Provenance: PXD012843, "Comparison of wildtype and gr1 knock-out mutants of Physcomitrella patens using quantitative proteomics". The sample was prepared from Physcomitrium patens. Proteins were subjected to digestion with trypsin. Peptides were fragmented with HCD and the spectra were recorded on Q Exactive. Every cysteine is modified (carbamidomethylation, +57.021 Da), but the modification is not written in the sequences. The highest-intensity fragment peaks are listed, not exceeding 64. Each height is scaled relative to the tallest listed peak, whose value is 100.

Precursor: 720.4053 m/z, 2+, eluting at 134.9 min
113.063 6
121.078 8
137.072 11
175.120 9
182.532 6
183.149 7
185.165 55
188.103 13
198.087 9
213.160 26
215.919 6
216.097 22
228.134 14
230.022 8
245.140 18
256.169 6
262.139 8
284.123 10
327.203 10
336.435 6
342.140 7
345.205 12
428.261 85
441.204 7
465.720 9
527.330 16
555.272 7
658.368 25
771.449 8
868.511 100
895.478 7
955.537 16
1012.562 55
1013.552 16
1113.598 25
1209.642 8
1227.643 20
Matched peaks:
- y1+, 175.120
- a2+, 185.165
- internal NT-CO, 188.103
- internal NT-H2O, 198.087
- b2+, 213.160
- internal NT, 216.097
- internal LN, 228.134
- b3+, 327.203
- y4+, 428.261
- y5+, 527.330
- b6-NH3+, 555.272
- y6+, 658.368
- y7+, 771.449
- y8+, 868.511
- b9-H2O+, 895.478
- y9+, 955.537
- b10+, 1012.562
- y11+, 1113.598
- y12-H2O+, 1209.642
- y12+, 1227.643
Likeliest peptide: VLNTGSPIMVPVGR - high, 99%
Chemical formula: C63H110N18O18S
Intensity explained: 78%
Bond coverage: 9 of 13
Neutral mass: 1438.796 Da
Residues the ladder does not order: V1-L2, T4-G5, P11-G13